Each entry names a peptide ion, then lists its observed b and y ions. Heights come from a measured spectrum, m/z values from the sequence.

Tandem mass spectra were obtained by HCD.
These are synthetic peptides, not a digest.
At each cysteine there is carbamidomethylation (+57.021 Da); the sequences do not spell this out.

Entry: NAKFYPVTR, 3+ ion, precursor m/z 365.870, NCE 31
175.119 45 y1
186.087 4 b2
236.648 35 y4(2+)
276.167 63 y2
314.182 6 b3
318.179 2 y5(2+)
375.235 68 y3
461.245 21 b8(2+)
461.251 21 b4
472.288 100 y4
624.314 18 b5
635.351 9 y5
782.420 13 y6

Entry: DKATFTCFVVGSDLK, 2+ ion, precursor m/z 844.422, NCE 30
147.113 100 y1
244.129 38 b2
260.197 68 y2
315.166 33 b3
416.214 25 b4
486.218 21 b8(2+)
519.277 61 y5
563.282 15 b5
618.346 57 y6
664.330 16 b6
717.414 16 y7
864.483 23 y8
1024.513 20 y9
1070.498 17 b9
1125.561 49 y10
1272.629 23 y11
1373.677 21 y12
1444.714 21 y13

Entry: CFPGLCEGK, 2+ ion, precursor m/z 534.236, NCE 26
147.113 1 y1
204.134 1 y2
308.106 23 b2
380.687 22 y7(2+)
405.159 1 b3
454.221 2 y8(2+)
493.208 4 y4
606.292 1 y5
663.313 5 y6
760.366 100 y7
907.434 1 y8

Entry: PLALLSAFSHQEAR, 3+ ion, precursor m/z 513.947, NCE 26
175.119 9 y1
211.144 33 b2
246.156 8 y2
282.181 15 b3
320.662 4 y5(2+)
364.178 3 y6(2+)
395.265 7 b4
437.712 4 y7(2+)
503.257 8 y4
516.747 25 y9(2+)
573.289 33 y10(2+)
629.831 29 y11(2+)
647.843 6 b12(2+)
665.349 100 y12(2+)
721.891 31 y13(2+)
874.417 7 y7
1032.486 5 y9

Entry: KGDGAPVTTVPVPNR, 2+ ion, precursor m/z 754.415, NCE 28
175.119 3 y1
186.124 3 b2
301.151 11 b3
358.172 1 b4
386.215 13 y3
429.209 38 b5
485.283 1 y4
526.262 2 b6
540.314 3 y10(2+)
582.336 35 y5
625.330 7 b7
681.404 7 y6
690.367 2 y14(2+)
726.378 3 b8
782.452 9 y7
827.426 4 b9
883.500 20 y8
926.494 11 b10
982.568 5 y9
1079.621 100 y10
1122.615 6 b12
1150.658 4 y11
1207.679 13 y12
1322.706 5 y13
1333.711 1 b14
1379.728 13 y14

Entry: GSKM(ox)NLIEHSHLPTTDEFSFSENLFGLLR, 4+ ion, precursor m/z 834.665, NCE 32
145.061 1 b2
175.119 26 y1
273.156 3 b3
288.203 21 y2
401.287 7 y3
458.309 69 y4
557.271 2 b10(2+)
593.289 22 b16(3+)
598.327 2 y10(2+)
605.377 100 y5
625.801 7 b11(2+)
636.304 24 b17(3+)
647.318 6 b6
682.343 30 b12(2+)
685.326 6 b18(3+)
714.337 8 b19(3+)
715.377 2 y12(2+)
718.461 27 y6
760.402 4 b7
781.393 7 b14(2+)
792.371 4 b21(3+)
831.917 4 b15(2+)
832.504 46 y7
873.399 6 b23(3+)
889.431 24 b16(2+)
889.445 24 b8
911.094 3 b24(3+)
953.952 40 b17(2+)
961.547 27 y8
1026.504 4 b9
1027.486 22 b18(2+)
1048.579 45 y9
1071.002 15 b19(2+)
1113.536 4 b10
1144.536 7 b20(2+)
1195.647 16 y10
1252.574 6 b22(2+)
1282.679 12 y11
1309.595 3 b23(2+)
1363.679 9 b12